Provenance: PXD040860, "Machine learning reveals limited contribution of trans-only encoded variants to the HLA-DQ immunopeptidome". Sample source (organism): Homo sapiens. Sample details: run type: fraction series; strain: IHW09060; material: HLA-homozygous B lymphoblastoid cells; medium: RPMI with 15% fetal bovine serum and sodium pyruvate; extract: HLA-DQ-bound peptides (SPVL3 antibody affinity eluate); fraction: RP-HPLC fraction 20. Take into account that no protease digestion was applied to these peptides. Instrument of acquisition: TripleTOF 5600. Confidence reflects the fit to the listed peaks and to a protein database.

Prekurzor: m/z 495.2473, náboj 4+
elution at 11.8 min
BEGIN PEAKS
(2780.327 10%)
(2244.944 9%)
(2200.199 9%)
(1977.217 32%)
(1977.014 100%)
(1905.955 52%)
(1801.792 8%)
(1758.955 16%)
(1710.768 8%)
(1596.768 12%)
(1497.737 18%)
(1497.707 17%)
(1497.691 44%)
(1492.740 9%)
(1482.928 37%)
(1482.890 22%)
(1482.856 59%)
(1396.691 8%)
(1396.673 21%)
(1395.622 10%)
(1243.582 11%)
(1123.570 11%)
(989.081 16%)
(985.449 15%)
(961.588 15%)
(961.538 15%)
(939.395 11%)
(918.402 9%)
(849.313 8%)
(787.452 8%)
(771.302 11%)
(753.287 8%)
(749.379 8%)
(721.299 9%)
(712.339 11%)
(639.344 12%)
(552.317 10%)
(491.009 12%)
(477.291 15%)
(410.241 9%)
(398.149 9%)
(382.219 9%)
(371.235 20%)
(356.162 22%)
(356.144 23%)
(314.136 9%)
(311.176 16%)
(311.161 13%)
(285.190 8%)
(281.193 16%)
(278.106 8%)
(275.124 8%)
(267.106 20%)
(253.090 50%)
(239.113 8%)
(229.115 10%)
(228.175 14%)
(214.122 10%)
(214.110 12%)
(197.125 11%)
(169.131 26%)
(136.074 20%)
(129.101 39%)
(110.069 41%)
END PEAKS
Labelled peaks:
y3 +HEA 356.162
y6 +EMH 753.287
y8 +SV 939.395
y12 1396.673
y13 +T 1497.707
y13^2 749.379
y14 +V 1596.768
y15 +N 1710.768
b4 382.219
precursor-NH3^4 491.009
imm(H) 110.069
Putative peptide: APVNVTTEVKSVEMHHEA (90%)
Modified residues: none
Elemental formula: C84H136N24O29S
Calculated mass: 1976.9626 Da
Error: -1.3 ppm
Backbone bonds with an ion: 7 of 17